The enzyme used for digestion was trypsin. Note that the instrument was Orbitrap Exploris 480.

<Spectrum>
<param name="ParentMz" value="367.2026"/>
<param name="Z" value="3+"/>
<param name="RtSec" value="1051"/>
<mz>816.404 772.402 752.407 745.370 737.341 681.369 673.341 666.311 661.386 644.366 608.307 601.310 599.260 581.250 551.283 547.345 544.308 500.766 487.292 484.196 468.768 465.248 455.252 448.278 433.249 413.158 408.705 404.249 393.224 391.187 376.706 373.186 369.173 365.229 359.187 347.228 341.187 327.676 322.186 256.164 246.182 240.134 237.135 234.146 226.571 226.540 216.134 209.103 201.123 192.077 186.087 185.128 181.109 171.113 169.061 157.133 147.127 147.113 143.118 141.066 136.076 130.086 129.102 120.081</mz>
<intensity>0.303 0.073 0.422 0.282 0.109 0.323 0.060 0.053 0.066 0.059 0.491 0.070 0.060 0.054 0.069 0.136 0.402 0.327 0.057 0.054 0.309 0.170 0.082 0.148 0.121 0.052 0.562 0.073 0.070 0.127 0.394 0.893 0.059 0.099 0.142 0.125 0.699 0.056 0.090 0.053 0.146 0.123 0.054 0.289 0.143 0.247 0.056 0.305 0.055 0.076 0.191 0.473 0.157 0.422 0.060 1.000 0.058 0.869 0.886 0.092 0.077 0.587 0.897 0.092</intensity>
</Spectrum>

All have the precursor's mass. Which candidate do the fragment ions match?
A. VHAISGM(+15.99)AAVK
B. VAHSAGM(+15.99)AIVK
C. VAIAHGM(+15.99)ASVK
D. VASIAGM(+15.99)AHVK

C fits best.

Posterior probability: 99%
Annotation:
129.102 → y1-H2O
130.086 → y1-NH3
143.118 → a2
147.113 → y1
157.133 → internal AI-CO
171.113 → b2
181.109 → internal AH-CO
185.128 → internal AI
209.103 → internal AH
246.182 → y2
256.164 → internal AIA
322.186 → internal IAH
341.187 → y7-CH4SO^2+
373.186 → y7^2+
376.706 → y8-CH4SO^2+
393.224 → internal AIAH
404.249 → y4
408.705 → y8^2+
413.158 → internal AHGM(+15.99)
433.249 → y9-CH4SO^2+
465.248 → y9^2+
468.768 → y10-CH4SO^2+
500.766 → y10^2+
544.308 → y6-CH4SO
551.283 → y5
608.307 → y6
681.369 → y7-CH4SO
745.370 → y7
752.407 → y8-CH4SO
816.404 → y8